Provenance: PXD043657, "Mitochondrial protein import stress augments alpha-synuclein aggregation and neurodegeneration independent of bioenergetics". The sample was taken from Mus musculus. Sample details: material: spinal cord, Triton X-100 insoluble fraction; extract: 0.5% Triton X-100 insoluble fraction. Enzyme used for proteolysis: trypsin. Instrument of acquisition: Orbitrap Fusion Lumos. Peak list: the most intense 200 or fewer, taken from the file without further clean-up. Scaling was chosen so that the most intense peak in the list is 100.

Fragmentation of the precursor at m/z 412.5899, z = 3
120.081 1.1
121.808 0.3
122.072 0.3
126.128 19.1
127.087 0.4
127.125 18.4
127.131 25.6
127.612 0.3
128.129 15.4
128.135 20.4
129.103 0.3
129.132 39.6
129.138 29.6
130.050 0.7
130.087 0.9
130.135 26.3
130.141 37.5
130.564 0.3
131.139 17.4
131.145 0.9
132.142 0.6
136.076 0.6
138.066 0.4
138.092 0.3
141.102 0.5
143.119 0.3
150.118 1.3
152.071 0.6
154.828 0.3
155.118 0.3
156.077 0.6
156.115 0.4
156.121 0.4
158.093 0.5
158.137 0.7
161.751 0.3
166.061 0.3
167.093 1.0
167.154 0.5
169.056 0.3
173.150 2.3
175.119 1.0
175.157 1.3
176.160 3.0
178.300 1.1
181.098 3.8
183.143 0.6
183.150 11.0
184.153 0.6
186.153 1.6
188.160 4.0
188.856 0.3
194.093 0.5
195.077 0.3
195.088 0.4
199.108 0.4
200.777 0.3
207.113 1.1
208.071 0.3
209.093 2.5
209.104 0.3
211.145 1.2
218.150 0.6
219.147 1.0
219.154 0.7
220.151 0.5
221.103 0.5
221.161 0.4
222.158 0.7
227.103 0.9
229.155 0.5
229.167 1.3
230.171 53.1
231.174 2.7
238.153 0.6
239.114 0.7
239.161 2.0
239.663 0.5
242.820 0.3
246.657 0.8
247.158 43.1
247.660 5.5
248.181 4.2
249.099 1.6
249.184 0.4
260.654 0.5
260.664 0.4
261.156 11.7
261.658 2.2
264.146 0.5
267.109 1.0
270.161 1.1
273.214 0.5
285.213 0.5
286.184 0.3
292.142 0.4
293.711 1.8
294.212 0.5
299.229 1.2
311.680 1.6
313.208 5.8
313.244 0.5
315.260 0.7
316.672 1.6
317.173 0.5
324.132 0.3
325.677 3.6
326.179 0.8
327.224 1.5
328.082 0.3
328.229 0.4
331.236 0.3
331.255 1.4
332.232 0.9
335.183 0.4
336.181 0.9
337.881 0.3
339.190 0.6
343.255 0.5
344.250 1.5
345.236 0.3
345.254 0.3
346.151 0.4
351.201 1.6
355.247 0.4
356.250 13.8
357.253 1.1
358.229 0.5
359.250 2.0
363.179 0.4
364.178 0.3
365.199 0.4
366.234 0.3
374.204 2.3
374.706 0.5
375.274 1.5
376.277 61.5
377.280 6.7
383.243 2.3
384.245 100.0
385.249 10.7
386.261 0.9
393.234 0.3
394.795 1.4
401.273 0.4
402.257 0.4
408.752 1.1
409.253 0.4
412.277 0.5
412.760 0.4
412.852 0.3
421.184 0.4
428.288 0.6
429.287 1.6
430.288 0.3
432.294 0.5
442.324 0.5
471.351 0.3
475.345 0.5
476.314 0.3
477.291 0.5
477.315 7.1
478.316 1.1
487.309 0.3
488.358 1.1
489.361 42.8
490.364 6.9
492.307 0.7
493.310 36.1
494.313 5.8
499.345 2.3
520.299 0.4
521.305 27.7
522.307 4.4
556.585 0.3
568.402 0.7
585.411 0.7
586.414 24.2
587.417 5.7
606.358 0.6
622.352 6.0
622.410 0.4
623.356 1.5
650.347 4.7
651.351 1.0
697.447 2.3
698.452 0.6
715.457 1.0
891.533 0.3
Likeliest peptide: (+229.16)-PGHEPLK(+229.16), confident
Elemental formula: C51[13C]8H96N12[15N]2O14
Monoisotopic mass: 1234.7440 Da
Precursor error: +3.2 ppm
Matched intensity: 83%
Backbone bonds with an ion: 6 of 6
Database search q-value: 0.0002
Species: Mus musculus
Observed mass: 1234.748 Da
Stretches of unproven order: none
Peak assignments:
reporter ion: 126.128
reporter ion: 127.125
reporter ion: 127.131
reporter ion: 128.129
reporter ion: 128.135
reporter ion: 129.132
reporter ion: 129.138
reporter ion: 130.135
reporter ion: 130.141
reporter ion: 131.139
reporter ion: 131.145
reporter ion M+1: 132.142
internal GH-28: 167.093
internal PL-28: 183.150
internal PL-28 M+1: 184.153
internal GH: 195.088
internal EP-28: 199.108
internal EP-18: 209.093
internal PL: 211.145
internal EP: 227.103
cleaved tag: 230.171
cleaved tag M+1: 231.174
internal HE-28: 239.114
internal HE-18: 249.099
b3^2: 261.156
b3^2 M+1: 261.658
internal HE: 267.109
y3^2: 293.711
y3^2 M+1: 294.212
a1: 299.229
b4-18^2: 316.672
b4-18^2 M+1: 317.173
internal GHE: 324.132
b4^2: 325.677
b4^2 M+1: 326.179
b1: 327.224
b1 M+1: 328.229
a2: 356.250
a2 M+1: 357.253
y4^2: 358.229
y1-17: 359.250
b5-18^2: 365.199
b2-18: 366.234
b5^2: 374.204
b5^2 M+1: 374.706
y1: 376.277
y1 M+1: 377.280
b2: 384.245
b2 M+1: 385.249
internal GHEP: 421.184
y2-18: 471.351
y2: 489.361
y2 M+1: 490.364
a3: 493.310
a3 M+1: 494.313
b3: 521.305
b3 M+1: 522.307
y3-18: 568.402
y3: 586.414
y3 M+1: 587.417
a4: 622.352
a4 M+1: 623.356
b4: 650.347
b4 M+1: 651.351
y4-18: 697.447
y4-18 M+1: 698.452
y4: 715.457
y6-18: 891.533